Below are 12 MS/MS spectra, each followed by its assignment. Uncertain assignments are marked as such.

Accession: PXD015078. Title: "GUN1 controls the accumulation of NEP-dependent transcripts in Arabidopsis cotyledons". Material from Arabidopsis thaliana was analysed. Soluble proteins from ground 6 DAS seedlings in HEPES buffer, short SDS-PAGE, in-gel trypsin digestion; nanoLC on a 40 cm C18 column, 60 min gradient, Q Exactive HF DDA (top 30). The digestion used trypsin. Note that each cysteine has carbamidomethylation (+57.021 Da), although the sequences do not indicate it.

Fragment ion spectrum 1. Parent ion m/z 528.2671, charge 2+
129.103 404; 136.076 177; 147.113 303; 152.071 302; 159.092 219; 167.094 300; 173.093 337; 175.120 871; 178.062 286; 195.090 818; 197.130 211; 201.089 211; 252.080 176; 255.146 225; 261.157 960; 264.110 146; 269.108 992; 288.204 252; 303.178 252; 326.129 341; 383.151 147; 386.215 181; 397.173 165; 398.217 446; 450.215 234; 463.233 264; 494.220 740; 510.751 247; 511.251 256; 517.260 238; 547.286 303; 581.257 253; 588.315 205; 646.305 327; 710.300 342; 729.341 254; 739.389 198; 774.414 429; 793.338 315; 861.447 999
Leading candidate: GHSSVGNELR (90%)
Observed mass: 1054.520 Da
Peak labels:
129.103 404 "?"; 136.076 177 "?"; 147.113 303 "?"; 152.071 302 "?"; 159.092 219 "?"; 167.094 300 "a2"; 173.093 337 "?"; 175.120 871 "y1"; 178.062 286 "?"; 195.090 818 "b2"; 197.130 211 "?"; 201.089 211 "?"; 252.080 176 "?"; 255.146 225 "?"; 261.157 960 "?"; 264.110 146 "b3-H2O"; 269.108 992 "?"; 288.204 252 "y2"; 303.178 252 "?"; 326.129 341 "?"; 383.151 147 "?"; 386.215 181 "?"; 397.173 165 "?"; 398.217 446 "?"; 450.215 234 "b5-H2O"; 463.233 264 "?"; 494.220 740 "?"; 510.751 247 "?"; 511.251 256 "?"; 517.260 238 "?"; 547.286 303 "?"; 581.257 253 "?"; 588.315 205 "y5"; 646.305 327 "?"; 710.300 342 "?"; 729.341 254 "?"; 739.389 198 "?"; 774.414 429 "y7"; 793.338 315 "?"; 861.447 999 "y8"

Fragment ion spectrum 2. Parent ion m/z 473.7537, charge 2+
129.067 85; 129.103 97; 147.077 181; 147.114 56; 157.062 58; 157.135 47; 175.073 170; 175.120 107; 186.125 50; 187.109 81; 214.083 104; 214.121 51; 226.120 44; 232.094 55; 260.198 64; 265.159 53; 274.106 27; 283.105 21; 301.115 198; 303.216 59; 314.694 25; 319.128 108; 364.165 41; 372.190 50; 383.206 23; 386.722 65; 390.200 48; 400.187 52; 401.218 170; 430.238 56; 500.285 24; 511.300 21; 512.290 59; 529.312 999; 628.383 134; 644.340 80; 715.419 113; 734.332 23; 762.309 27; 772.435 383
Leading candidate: GSSSGSVPIR (40%)
Observed mass: 945.493 Da
Peak labels:
129.067 85 "?"; 129.103 97 "?"; 147.077 181 "?"; 147.114 56 "?"; 157.062 58 "?"; 157.135 47 "?"; 175.073 170 "?"; 175.120 107 "y1"; 186.125 50 "?"; 187.109 81 "?"; 214.083 104 "b3-H2O"; 214.121 51 "?"; 226.120 44 "?"; 232.094 55 "b3"; 260.198 64 "?"; 265.159 53 "?"; 274.106 27 "?"; 283.105 21 "?"; 301.115 198 "b4-H2O"; 303.216 59 "?"; 314.694 25 "y6²⁺"; 319.128 108 "b4"; 364.165 41 "?"; 372.190 50 "?"; 383.206 23 "?"; 386.722 65 "?"; 390.200 48 "?"; 400.187 52 "?"; 401.218 170 "?"; 430.238 56 "?"; 500.285 24 "?"; 511.300 21 "?"; 512.290 59 "?"; 529.312 999 "?"; 628.383 134 "y6"; 644.340 80 "?"; 715.419 113 "y7"; 734.332 23 "?"; 762.309 27 "?"; 772.435 383 "?"

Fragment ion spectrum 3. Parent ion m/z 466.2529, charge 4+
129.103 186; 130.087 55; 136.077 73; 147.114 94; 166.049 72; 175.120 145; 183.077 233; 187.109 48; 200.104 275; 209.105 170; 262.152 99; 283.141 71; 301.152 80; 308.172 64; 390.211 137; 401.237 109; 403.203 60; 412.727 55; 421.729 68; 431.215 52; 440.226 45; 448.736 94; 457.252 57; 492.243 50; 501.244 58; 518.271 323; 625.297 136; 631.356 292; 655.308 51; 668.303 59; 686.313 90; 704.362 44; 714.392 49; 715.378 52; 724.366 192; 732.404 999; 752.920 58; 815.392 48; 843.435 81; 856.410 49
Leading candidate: no reliable match
Observed mass: 1860.982 Da

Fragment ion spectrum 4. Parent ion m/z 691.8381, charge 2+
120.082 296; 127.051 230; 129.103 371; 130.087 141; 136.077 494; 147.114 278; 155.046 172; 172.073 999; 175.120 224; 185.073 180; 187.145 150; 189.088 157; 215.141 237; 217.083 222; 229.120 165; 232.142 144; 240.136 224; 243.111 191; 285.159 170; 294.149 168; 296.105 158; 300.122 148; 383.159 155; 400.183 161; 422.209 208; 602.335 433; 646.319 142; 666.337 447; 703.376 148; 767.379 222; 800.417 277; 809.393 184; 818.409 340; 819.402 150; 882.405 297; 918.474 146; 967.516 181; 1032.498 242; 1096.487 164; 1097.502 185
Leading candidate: no reliable match
Observed mass: 1381.662 Da

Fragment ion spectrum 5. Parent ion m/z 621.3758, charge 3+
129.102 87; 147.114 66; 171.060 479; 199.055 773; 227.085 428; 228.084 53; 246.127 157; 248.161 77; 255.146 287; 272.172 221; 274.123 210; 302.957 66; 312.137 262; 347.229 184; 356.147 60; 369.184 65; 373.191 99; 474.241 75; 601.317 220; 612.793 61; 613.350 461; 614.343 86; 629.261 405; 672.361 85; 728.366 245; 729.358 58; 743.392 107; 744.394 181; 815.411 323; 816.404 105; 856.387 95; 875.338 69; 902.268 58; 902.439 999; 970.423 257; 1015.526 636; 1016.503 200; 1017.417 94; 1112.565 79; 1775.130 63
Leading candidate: no peptide assigned
Observed mass: 1861.106 Da

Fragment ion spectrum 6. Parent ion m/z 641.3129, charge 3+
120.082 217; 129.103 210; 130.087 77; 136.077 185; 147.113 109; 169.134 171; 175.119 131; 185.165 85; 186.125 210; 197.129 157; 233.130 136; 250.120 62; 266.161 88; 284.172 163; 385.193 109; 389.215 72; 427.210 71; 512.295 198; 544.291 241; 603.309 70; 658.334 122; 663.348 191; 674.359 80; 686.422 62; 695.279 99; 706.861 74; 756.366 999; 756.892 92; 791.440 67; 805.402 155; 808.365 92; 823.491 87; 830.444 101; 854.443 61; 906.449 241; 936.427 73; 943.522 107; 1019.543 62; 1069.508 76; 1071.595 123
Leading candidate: no confident match
Observed mass: 1920.917 Da

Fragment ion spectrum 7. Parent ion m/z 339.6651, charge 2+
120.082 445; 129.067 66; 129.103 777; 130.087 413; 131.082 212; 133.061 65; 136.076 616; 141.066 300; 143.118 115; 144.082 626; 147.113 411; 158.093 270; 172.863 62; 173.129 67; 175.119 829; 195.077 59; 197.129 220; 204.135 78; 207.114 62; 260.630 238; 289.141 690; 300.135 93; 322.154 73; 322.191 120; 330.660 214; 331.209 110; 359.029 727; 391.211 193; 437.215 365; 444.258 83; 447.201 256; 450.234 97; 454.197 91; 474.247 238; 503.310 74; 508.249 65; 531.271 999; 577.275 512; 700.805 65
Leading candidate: unassigned
Observed mass: 677.316 Da

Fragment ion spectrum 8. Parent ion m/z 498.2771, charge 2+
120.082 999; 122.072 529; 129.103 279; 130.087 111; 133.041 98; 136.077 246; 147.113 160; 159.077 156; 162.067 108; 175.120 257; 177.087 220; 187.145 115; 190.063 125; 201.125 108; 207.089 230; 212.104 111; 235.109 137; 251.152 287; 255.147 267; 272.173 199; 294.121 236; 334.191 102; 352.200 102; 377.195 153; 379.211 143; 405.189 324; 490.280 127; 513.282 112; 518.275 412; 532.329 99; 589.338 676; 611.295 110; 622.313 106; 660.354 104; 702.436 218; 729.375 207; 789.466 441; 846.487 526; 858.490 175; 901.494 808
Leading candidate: none found
Observed mass: 994.540 Da

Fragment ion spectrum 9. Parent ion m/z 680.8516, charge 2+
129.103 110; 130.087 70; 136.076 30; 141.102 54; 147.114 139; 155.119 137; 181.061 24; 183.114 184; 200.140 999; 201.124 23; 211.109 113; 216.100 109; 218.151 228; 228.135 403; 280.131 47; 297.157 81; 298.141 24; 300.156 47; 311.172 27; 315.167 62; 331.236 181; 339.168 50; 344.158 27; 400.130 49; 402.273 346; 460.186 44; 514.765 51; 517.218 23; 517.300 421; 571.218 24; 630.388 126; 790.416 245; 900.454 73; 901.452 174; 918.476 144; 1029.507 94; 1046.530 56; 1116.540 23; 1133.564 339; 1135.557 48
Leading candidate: unknown
Observed mass: 1359.689 Da

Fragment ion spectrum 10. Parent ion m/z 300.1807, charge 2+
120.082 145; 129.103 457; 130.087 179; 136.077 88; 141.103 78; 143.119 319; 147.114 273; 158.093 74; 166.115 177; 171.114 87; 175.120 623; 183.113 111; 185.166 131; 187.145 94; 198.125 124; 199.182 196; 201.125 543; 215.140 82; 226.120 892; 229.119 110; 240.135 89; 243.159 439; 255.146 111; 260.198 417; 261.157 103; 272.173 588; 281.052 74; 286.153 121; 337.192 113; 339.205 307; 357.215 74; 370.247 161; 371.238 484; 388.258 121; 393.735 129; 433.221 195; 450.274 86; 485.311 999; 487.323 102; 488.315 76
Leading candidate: no reliable match
Observed mass: 598.347 Da

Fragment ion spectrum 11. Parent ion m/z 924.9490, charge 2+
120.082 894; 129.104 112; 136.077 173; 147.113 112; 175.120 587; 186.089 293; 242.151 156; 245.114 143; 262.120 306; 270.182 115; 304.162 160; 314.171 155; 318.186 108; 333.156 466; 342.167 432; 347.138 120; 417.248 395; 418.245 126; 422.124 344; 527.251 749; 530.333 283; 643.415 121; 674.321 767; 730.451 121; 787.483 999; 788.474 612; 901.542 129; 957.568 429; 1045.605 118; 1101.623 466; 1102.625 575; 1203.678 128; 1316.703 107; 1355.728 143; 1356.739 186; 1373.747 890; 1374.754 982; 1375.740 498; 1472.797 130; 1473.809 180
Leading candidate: not identified
Observed mass: 1847.883 Da

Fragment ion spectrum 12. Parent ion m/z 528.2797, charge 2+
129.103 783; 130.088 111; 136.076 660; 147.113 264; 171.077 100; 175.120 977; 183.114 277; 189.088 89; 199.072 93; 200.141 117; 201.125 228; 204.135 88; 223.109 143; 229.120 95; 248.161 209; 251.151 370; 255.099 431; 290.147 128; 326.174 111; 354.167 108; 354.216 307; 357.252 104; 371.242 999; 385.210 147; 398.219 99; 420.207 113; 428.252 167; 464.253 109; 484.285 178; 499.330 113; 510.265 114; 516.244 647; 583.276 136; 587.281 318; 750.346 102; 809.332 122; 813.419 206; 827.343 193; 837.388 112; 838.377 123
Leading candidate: unassigned
Observed mass: 1054.545 Da